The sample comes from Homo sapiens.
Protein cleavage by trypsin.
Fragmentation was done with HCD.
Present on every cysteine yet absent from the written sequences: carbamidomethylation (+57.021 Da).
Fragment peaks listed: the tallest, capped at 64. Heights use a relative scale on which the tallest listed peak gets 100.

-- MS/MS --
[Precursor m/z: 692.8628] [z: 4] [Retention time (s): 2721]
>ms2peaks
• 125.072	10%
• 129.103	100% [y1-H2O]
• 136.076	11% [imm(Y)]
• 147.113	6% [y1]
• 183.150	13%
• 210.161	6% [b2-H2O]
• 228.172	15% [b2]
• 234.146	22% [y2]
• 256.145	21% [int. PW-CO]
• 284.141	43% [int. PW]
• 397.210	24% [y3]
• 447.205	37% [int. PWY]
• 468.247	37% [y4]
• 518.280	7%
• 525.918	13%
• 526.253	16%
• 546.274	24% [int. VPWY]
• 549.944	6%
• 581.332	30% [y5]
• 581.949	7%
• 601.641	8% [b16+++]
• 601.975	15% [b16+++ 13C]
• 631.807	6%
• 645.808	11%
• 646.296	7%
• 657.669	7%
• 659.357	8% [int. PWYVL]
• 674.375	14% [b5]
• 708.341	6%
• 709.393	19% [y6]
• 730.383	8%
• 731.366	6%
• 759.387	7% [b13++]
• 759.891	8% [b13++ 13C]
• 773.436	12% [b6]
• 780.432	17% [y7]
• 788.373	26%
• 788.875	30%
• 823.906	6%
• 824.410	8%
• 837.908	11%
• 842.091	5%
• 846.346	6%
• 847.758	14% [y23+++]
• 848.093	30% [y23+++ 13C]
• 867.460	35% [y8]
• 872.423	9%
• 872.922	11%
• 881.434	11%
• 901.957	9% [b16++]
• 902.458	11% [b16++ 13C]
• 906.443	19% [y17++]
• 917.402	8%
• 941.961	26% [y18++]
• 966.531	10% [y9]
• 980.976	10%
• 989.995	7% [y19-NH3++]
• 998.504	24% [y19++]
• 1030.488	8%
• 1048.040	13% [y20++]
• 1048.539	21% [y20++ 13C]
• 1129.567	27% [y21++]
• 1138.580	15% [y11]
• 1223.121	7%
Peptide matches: {"KVPWYVLAGNHDHLGN[Deamidated]VSAQIAYSK": "almost certain"}
PTMs: deamidation on N16 | Precursor error: +5.0 ppm | Matched intensity: 73% | Protein: Tartrate-resistant acid phosphatase type 5 (ACP5, P13686) | Taxon: Homo sapiens | Stretches of unproven order: K1-V2, P3-W4, G9-H13, G15-N16